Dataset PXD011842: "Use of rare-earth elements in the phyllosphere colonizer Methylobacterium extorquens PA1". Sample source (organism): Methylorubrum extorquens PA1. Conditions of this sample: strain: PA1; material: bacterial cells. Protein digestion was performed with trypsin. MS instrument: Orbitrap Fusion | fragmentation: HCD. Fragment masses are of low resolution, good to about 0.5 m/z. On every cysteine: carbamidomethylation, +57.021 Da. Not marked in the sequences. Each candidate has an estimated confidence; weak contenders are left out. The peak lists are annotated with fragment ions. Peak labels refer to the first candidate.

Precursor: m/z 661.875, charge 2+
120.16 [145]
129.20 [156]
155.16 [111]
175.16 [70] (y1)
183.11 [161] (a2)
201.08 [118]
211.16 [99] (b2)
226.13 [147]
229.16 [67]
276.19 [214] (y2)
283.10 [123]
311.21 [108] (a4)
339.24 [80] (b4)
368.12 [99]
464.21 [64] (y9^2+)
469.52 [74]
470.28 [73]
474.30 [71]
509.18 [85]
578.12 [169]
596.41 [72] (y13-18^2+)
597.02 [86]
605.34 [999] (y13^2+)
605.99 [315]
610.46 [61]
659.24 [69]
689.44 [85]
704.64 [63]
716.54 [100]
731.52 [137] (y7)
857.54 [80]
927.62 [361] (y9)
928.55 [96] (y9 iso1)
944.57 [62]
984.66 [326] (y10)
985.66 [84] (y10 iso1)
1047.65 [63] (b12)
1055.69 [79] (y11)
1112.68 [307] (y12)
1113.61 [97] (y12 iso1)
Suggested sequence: LPGAGPVAGVVETR
Posterior probability: 99%
Modifications: none
Elemental formula: C58H99N17O18
Monoisotopic mass: 1321.7354 Da
Intensity explained: 59%
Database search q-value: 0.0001
Observed mass: 1321.735 Da
Residues whose order the peaks leave open: P6-V7, A8-E12